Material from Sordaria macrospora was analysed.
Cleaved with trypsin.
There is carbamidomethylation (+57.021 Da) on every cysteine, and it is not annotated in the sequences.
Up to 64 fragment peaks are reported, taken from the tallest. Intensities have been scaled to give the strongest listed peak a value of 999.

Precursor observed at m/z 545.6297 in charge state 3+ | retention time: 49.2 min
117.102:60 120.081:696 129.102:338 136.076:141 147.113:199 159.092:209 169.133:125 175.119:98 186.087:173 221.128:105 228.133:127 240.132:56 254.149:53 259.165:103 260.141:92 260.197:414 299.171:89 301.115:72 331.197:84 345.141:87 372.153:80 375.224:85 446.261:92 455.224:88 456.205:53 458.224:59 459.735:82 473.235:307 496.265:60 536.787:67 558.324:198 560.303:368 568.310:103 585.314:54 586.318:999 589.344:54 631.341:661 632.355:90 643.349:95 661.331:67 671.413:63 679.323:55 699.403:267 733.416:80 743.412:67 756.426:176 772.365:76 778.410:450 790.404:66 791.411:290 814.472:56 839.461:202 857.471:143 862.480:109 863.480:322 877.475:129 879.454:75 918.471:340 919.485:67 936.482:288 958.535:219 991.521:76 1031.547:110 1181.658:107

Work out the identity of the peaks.
- y1, 147.113
- y2, 260.197
- y3, 375.224
- y4, 446.261
- y5, 560.303
- y6, 631.341
- y7, 778.410
- y8, 879.454
- y9, 936.482
- b5, 473.235
- b6, 586.318
- b7, 699.403
- b8, 756.426
- b9, 857.471
- y1-H2O, 129.102
- y9-H2O, 918.471
- y9-H2O 2+, 459.735
- y10-H2O, 1031.547
- b5-H2O, 455.224
- b5-NH3, 456.205
- b6-H2O, 568.310
- b9-H2O, 839.461
- a6, 558.324
- a7, 671.413
- internal AN, 186.087
- internal NAD, 301.115
- internal GSEA, 345.141
- internal ANAD, 372.153
- immonium F, 120.081

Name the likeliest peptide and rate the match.
KGSEAILGTFANADLK - 99%

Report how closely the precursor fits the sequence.
-0.2 ppm, based on a calculated m/z of 545.6298.

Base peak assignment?
m/z 586.318 represents b6, namely the first 6 residues (KGSEAI), charge 1+.